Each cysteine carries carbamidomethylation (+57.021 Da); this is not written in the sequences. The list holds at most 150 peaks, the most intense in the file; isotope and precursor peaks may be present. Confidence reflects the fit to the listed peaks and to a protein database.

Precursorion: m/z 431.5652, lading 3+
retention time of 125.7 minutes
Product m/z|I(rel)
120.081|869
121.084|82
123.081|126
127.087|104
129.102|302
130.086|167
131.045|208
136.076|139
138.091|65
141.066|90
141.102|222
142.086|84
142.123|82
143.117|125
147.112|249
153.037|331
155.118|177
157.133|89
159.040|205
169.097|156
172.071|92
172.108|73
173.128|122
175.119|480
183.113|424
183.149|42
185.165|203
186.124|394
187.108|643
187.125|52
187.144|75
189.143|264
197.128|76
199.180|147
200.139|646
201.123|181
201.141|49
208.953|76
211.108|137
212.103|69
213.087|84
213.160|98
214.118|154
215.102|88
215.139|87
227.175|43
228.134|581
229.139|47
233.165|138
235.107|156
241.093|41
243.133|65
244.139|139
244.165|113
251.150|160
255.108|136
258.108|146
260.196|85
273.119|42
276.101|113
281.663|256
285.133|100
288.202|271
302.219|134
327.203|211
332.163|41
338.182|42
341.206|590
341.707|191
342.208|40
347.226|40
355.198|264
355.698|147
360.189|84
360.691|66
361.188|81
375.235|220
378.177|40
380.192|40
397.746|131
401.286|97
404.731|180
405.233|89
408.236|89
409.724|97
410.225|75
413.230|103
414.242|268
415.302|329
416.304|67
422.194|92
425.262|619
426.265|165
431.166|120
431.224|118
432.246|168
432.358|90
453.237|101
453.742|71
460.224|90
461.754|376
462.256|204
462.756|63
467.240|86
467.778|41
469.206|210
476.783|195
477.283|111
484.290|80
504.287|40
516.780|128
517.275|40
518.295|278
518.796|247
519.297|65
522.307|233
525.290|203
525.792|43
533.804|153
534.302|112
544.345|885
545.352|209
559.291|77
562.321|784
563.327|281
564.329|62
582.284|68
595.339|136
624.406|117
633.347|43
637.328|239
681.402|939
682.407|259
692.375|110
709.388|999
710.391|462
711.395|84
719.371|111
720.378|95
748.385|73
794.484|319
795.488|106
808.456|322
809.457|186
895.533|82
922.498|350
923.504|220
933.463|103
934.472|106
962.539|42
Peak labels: 175.119 = y1+; 288.202 = y2+; 425.262 = y3+; 562.321 = y4+; 281.663 = y4++; 709.388 = y5+; 355.198 = y5++; 808.456 = y6+; 404.731 = y6++; 922.498 = y7+; 461.754 = y7++; 518.295 = y8++; 159.040 = b1+; 258.108 = b2+; 408.236 = y3-NH3+; 453.237 = y7-NH3++; 131.045 = a1+; 327.203 = internal VIN; 361.188 = internal NVF; 422.194 = internal FHH; 120.081 = imm(F); 121.084 = imm(F) iso1; 355.698 = y5++ iso1; 405.233 = y6++ iso1; 426.265 = y3+ iso1; 453.742 = y7-NH3++ iso1; 462.256 = y7++ iso1; 462.756 = y7++ iso2; 518.796 = y8++ iso1; 519.297 = y8++ iso2; 563.327 = y4+ iso1; 564.329 = y4+ iso2; 710.391 = y5+ iso1; 711.395 = y5+ iso2; 809.457 = y6+ iso1; 923.504 = y7+ iso1
Matches:
  [+43.0058]-DVINVFHHLR - 99%
PTMs: carbamylation on the N-terminus

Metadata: Species of origin: Homo sapiens. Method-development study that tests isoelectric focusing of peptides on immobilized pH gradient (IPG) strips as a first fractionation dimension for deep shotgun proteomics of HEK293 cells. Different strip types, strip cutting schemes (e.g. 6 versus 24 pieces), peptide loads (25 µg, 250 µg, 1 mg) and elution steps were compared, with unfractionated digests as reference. Sample details: run type: fraction series; strain: HEK293; material: cells; dose: 250 µg peptide; fraction: 05. The proteins underwent trypsin digestion. Spectra were acquired by HCD fragmentation.